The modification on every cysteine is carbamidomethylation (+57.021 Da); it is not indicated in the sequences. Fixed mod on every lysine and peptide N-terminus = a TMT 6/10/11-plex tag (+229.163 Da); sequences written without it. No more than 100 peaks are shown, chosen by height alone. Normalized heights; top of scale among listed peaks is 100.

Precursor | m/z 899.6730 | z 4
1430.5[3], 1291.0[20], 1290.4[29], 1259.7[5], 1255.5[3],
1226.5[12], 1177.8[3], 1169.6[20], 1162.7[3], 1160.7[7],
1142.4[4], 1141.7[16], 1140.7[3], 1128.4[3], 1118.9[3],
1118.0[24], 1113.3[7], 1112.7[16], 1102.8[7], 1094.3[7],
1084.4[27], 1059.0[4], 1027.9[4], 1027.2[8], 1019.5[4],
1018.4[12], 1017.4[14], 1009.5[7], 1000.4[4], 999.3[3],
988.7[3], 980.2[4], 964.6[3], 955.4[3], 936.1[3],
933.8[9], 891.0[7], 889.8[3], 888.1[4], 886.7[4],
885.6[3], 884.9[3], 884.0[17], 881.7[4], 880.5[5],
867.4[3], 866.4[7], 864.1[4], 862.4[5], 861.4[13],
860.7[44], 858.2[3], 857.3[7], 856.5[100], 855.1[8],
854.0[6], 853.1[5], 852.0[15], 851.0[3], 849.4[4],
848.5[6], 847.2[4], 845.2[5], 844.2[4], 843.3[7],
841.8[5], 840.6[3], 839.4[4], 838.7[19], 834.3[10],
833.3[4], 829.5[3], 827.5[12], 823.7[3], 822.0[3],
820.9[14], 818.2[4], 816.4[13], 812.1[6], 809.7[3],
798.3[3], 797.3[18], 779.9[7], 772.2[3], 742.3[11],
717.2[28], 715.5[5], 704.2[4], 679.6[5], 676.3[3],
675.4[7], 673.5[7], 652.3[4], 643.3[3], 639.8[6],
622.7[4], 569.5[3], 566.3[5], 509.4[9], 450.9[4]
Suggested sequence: RSDAEEVDFAGWLCSTIGLNQPST[+79.9663]PTHAAGV (confidence 0.80); alternatively RSDAEEVDFAGWLCSTIGLNQPS[+79.9663]TPTHAAGV (confidence 0.10); alternatively RSDAEEVDFAGWLCSTIGLNQPSTPT[+79.9663]HAAGV (confidence 0.05)
Too few site-determining ions to place the modification firmly.
Protein match: Dual specificity mitogen-activated protein kinase kinase 1 (MAP2K1, Q02750) | Location: 363-393
Explained peaks for the leading candidate:
| m/z | ion |
|---|---|
| 652.3 | y7 |
| 797.3 | b12^2 |
| 833.3 | y8 |
| 860.7 | b21^3 |
| 933.8 | b14^2 |
| 1017.4 | y10 |
| 1084.4 | b17^2 |
| 1112.7 | b18^2 |
| 1226.5 | b20^2 |
| 1290.4 | b21^2 |
| 1291.0 | y24^2 or y25-H3PO4^2 |

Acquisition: Species: Homo sapiens. These spectra were measured on Orbitrap Fusion. Fragments were measured at unit resolution, so match them within 0.5 m/z.